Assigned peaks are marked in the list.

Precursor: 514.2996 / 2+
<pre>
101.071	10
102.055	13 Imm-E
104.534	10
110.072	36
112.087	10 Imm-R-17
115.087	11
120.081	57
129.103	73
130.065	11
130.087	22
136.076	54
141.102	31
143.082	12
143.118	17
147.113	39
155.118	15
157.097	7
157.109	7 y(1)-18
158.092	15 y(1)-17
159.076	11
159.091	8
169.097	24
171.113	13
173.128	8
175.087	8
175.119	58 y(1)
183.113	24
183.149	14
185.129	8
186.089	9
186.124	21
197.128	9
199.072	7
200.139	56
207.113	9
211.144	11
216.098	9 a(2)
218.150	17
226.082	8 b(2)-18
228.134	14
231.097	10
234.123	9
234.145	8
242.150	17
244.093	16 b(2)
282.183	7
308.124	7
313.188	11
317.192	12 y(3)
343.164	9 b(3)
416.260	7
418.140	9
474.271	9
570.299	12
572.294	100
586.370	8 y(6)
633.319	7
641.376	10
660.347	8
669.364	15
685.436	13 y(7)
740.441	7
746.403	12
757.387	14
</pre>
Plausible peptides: {"NEVVVVAAAR": "90%"}
Mods: none; Molecular formula: C44H78N14O14; Theoretical neutral mass: 1026.5822 Da; Matched intensity: 16%; Backbone bonds with an ion: 5 of 9; Protein match: Acetyl-CoA C-acyltransferase (L490_3211, A0ABR4R9I9); Species: Bordetella bronchiseptica; Precursor neutral mass: 1026.585 Da; Order not shown by the fragments: N1-E2, V5-A7

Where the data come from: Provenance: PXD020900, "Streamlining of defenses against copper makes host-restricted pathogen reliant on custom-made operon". Organism of origin: Bordetella bronchiseptica. Sample conditions: material: cells; medium: Stainer-Scholte medium. Proteins were subjected to digestion with trypsin. Data were collected on Q Exactive.